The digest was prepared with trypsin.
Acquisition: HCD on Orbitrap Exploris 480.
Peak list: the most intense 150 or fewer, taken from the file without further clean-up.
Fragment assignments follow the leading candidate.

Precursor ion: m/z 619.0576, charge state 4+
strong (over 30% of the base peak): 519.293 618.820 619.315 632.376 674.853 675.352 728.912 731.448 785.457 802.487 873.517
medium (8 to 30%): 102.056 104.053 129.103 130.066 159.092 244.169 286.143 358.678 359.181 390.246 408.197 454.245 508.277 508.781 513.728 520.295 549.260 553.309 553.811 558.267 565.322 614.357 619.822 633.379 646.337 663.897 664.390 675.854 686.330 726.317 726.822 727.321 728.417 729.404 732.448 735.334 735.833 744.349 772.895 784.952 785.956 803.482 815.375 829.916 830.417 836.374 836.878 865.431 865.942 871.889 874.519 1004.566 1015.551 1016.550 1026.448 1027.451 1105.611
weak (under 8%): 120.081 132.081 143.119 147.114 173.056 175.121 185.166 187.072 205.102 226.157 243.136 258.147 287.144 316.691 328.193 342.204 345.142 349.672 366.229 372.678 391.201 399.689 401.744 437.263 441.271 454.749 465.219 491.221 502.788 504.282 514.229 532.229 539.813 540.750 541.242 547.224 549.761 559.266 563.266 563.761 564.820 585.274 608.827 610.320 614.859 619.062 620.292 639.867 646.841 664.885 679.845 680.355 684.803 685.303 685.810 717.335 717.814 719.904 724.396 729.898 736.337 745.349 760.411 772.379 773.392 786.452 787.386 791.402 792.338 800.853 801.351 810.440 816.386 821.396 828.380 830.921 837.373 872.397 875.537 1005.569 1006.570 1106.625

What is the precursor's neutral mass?
2472.201 Da [(m/z − 1.00728) × 4].

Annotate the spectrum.
147.11 = y1 +K; 390.25 = y3 +SR; 519.29 = y4 +E; 632.38 = y5 +I; 316.69 = y5^2; 731.45 = y6 +V; 366.23 = y6^2; 802.49 = y7 +A; 401.74 = y7^2; 873.52 = y8 +A; 437.26 = y8^2; 1004.57 = y9 +M; 502.79 = y9^2; 1105.61 = y10 +T; 553.31 = y10^2; 646.34 = y12^2 +GE; 674.85 = y13^2 +G; 724.40 = y14^2 +V; 772.90 = y15^2 +N(-nh3); 829.92 = y16^2 +N; 865.43 = y17^2 +A; 772.38 = y21^3; 791.40 = y22^3 +G; 558.27 = b5; 744.35 = b6 +W; 372.68 = b6^2; 815.38 = b7 +A; 408.20 = b7^2; 465.22 = b8^2 +N; 1026.45 = b9 +N(-nh3); 513.73 = b9^2; 563.27 = b10^2 +V; 684.80 = b13^2 +GGE; 735.33 = b14^2 +T; 800.85 = b15^2 +M; 836.37 = b16^2 +A; 871.89 = b17^2 +A; 129.10 = y1-18; 614.36 = y5-18; 785.46 = y7-17; 608.83 = y11-18^2; 821.40 = y16-17^2; 541.24 = b5-17; 399.69 = b7-17^2; 726.32 = b14-18^2; 726.82 = b14-17^2; 792.34 = b15-17^2; 787.39 = a7; 619.06 = precursor^4; 187.07 = internal-GE; 243.14 = internal-IE; 342.20 = internal-VIE; 345.14 = internal-GGET; 102.06 = immonium E; 104.05 = immonium M; 159.09 = immonium W; 514.23 = b9^2 M+1; 520.30 = y4 M+1; 553.81 = y10^2 M+1; 559.27 = b5 M+1; 633.38 = y5 M+1; 646.84 = y12^2 M+1; 675.35 = y13^2 M+1; 675.85 = y13^2 M+2; 685.30 = b13^2 M+1; 685.81 = b13^2 M+2; 727.32 = b14-17^2 M+1; 732.45 = y6 M+1; 735.83 = b14^2 M+1; 736.34 = b14^2 M+2; 745.35 = b6 M+1; 773.39 = y15^2 M+1; 801.35 = b15^2 M+1; 830.42 = y16^2 M+1; 830.92 = y16^2 M+2; 836.88 = b16^2 M+1; 837.37 = b16^2 M+2; 872.40 = b17^2 M+1; 874.52 = y8 M+1; 1005.57 = y9 M+1; 1006.57 = y9 M+2; 1027.45 = b9 M+1

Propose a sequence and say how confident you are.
{"TGRNEWANN(-nh3)VGGETMAAVIESRK": "90%"}